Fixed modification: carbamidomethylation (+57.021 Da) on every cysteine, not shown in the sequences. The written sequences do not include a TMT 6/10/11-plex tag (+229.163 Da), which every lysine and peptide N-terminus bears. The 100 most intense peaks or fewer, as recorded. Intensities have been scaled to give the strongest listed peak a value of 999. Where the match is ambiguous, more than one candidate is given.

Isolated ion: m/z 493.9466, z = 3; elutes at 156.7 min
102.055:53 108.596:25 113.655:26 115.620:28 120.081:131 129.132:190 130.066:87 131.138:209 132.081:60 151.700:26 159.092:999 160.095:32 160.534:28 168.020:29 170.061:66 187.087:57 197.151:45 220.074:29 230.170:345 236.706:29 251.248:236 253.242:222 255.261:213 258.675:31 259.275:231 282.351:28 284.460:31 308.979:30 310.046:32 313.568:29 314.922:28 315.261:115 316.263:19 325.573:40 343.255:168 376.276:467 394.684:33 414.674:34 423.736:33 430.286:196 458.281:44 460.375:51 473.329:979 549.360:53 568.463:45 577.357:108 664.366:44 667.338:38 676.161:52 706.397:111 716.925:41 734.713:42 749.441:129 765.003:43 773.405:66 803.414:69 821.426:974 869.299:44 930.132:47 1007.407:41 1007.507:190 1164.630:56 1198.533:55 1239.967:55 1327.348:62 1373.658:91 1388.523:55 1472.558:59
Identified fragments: {"102.055": "imm. E", "120.081": "imm. F", "129.132": "tag reporter", "131.138": "tag reporter", "159.092": "imm. W", "160.095": "imm. W isotope", "230.170": "cleaved tag", "315.261": "a1", "316.263": "a1 isotope", "343.255": "b1", "376.276": "y1", "430.286": "b2", "473.329": "y2", "549.360": "a3", "577.357": "b3", "706.397": "b4", "803.414": "b5-H2O", "821.426": "b5", "1007.507": "b6"}
Top candidate: ISFEDWPK
Chance of being right: 0.99
Share of listed intensity explained: 65%; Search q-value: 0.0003; Protein: Prostaglandin-H2 D-isomerase / glutathione transferase (MGAL_10B073518, A0A8B6DIX4); Measured neutral mass: 1478.818 Da; Stretches of unproven order: none

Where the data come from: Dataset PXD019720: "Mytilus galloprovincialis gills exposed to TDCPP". The sample derives from Mytilus galloprovincialis. Conditions of this sample: run type: fraction series; material: gills; mixed conditions: control, solvent control (acetone) and TDCPP 10 µg/L at 7 and 28 days; extract: high pH reversed-phase peptide fraction; fraction: fraction 6. The protease used was trypsin. Instrument for these spectra: LTQ Orbitrap Elite.